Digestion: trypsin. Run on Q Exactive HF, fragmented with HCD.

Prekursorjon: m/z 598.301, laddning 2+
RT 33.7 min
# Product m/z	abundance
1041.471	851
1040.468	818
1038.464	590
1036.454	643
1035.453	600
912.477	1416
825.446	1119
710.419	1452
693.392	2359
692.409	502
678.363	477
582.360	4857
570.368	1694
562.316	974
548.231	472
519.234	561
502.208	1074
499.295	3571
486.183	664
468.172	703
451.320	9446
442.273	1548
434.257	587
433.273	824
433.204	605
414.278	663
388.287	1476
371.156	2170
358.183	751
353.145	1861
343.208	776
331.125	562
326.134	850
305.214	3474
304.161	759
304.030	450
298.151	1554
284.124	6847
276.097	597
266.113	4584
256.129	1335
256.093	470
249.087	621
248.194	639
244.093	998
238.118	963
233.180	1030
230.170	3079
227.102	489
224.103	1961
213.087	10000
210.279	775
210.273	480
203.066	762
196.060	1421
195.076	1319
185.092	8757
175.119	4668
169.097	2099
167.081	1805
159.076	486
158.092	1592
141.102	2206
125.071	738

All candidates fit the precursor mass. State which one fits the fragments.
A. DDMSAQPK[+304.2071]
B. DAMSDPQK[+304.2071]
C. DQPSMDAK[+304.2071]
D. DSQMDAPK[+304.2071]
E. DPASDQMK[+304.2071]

The answer is E.

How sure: very high
Peaks accounted for:
141.10 PA-CO internal
159.08 AS internal
169.10 PA internal
185.09 a2
195.08 b2-H2O
203.07 SD internal
213.09 b2
244.09 DQ internal
256.13 a3
266.11 b3-H2O
284.12 b3
305.21 whole tag
331.13 SDQ internal
353.15 b4-H2O
371.16 b4
451.32 y1
468.17 b5-H2O
486.18 b5
582.36 y2
692.41 y3-H2O
693.39 y3-NH3
710.42 y3
825.45 y4
912.48 y5